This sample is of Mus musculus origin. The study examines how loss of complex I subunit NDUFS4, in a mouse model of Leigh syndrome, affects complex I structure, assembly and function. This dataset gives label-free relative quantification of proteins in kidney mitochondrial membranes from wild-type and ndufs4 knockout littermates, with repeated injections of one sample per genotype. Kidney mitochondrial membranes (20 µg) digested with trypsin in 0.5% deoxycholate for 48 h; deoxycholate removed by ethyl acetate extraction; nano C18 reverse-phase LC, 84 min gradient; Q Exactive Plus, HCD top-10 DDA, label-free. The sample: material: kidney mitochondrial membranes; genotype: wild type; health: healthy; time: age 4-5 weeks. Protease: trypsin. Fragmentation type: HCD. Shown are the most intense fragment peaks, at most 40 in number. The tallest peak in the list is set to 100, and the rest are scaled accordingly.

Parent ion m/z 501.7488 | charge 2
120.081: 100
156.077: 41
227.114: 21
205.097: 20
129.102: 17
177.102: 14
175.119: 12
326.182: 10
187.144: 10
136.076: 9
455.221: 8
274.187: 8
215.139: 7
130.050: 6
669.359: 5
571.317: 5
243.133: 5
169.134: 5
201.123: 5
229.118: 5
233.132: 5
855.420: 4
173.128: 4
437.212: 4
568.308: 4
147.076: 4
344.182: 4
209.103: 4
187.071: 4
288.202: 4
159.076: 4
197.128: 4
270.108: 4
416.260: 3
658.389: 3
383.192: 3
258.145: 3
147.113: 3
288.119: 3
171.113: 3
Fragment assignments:
mz,ion
156.077,y(1) +H
227.114,y(2) +A
326.182,y(3) +V
455.221,y(4) +E
568.308,y(5) +L
669.359,y(6) +T
855.420,y(8) +GE
205.097,b(2) +FG
209.103,y(2)-H2O
437.212,y(4)-H2O
177.102,a(2)
159.076,int GE-CO
171.113,int VA
187.071,int GE
187.144,int TL-CO
197.128,int TL-H2O
201.123,int EV-CO
215.139,int TL
229.118,int EV
243.133,int LE
270.108,int GET-H2O
288.119,int GET
344.182,int ETL
120.081,imm(F)
Proposed sequence: FGETLEVAH (confident, 99%)
Monoisotopic mass: 1001.4818 Da; Precursor mass error: +1.2 ppm; Backbone bonds with an ion: 8 of 8; Protein: 3-oxoacyl-[acyl-carrier-protein] reductase (Cbr4, Q91VT4); Species: Mus musculus; Order not fixed by the main ion series: none